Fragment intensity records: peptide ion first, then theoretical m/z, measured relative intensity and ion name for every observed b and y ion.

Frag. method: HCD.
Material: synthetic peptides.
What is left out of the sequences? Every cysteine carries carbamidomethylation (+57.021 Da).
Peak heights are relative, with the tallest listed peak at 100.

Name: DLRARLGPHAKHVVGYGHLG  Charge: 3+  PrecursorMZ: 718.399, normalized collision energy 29
189.1234 <14> "y2"
229.1183 <7> "b2"
326.1823 <40> "y3"
383.2037 <18> "y4"
546.2671 <13> "y5"
603.2885 <25> "y6"
608.3571 <67> "b11^2"
702.3569 <15> "y7"
726.4208 <19> "b13^2"
775.9550 <31> "b14^2"
804.4657 <18> "b15^2"
885.9974 <37> "b16^2"
914.5081 <100> "b17^2"
983.0375 <15> "b18^2"

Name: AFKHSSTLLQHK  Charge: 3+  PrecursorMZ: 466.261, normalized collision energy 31
147.1128 <25> "y1"
219.1128 <23> "b2"
242.6370 <6> "b4^2"
263.1608 <14> "y4^2"
284.1717 <74> "y2"
286.1530 <10> "b5^2"
319.7029 <14> "y5^2"
329.6690 <7> "b6^2"
370.2267 <10> "y6^2"
380.1928 <11> "b7^2"
412.2303 <25> "y3"
413.7427 <11> "y7^2"
436.7349 <9> "b8^2"
457.2587 <10> "y8^2"
484.2667 <12> "b4"
493.2769 <6> "b9^2"
525.3143 <100> "y4"
525.7881 <89> "y9^2"
557.3062 <4> "b10^2"
571.2987 <9> "b5"
589.8356 <47> "y10^2"
625.8356 <8> "b11^2"
638.3984 <48> "y5"
658.3307 <5> "b6"
663.3699 <24> "y11^2"
739.4461 <30> "y6"
759.3784 <16> "b7"
826.4781 <18> "y7"
872.4625 <11> "b8"
913.5101 <26> "y8"
985.5466 <6> "b9"
1050.5691 <10> "y9"
1113.6051 <7> "b10"

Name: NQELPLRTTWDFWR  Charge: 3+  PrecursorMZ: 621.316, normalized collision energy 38
175.1190 <33> "y1"
243.1088 <24> "b2"
361.1983 <6> "y2"
372.1514 <13> "b3"
508.2667 <65> "y3"
584.2883 <5> "y8^2"
623.2936 <13> "y4"
640.8304 <9> "y9^2"
689.3568 <100> "y10^2"
745.8988 <46> "y11^2"
809.3729 <10> "y5"
810.4201 <34> "y12^2"
874.4493 <2> "y13^2"
910.4206 <6> "y6"
1011.4683 <12> "y7"

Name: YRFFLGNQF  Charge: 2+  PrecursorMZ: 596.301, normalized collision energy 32
166.0863 <80> "y1"
294.1448 <13> "y2"
320.1717 <25> "b2"
449.7321 <8> "b7^2"
467.2401 <14> "b3"
614.3085 <75> "b4"
727.3926 <94> "b5"
784.4141 <73> "b6"
898.4570 <100> "b7"
1026.5156 <28> "b8"